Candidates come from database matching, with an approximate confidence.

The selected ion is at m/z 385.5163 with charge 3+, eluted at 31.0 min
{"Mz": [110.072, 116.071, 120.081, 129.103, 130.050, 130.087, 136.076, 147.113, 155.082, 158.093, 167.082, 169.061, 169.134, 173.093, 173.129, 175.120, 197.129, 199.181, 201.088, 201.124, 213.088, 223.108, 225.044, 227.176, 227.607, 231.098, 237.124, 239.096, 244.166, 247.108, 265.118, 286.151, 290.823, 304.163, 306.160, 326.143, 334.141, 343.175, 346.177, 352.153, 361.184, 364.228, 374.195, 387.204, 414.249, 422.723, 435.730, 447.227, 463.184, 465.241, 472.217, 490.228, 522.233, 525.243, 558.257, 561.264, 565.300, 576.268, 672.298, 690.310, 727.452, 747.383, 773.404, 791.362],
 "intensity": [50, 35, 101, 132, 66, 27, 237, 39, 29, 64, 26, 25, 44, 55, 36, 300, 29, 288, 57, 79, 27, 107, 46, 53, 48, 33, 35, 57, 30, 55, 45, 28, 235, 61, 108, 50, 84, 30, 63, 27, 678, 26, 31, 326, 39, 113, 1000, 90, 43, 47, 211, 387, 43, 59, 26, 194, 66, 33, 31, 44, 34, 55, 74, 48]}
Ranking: {"LSYTEAEGER": "99%"}
PTMs: none | Elemental formula: C48H75N13O20 | Precursor mass error: +1.7 ppm | Cleavages seen: 8 of 9 | Protein: Protein cordon-bleu (COBL, O75128)
Annotation: 175.120 is y1 +R | 304.163 is y2 +E | 361.184 is y3 +G | 490.228 is y4 +E | 561.264 is y5 +A | 690.310 is y6 +E | 791.362 is y7 +T | 201.124 is b2 +LS | 465.241 is b4 +YT | 158.093 is y1-NH3 | 286.151 is y2-H2O | 343.175 is y3-H2O | 472.217 is y4-H2O | 672.298 is y6-H2O | 346.177 is b3-H2O | 447.227 is b4-H2O | 576.268 is b5-H2O | 173.129 is a2 | 173.093 is int. EA-CO | 201.088 is int. EA | 213.088 is int. TE-H2O | 231.098 is int. TE | 237.124 is int. YT-CO | 247.108 is int. YT-H2O | 265.118 is int. YT | 334.141 is int. SYT-H2O | 352.153 is int. SYT | 136.076 is imm Y

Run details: Source organism: Homo sapiens. Digestion protease: trypsin. Peptide fragmentation: HCD.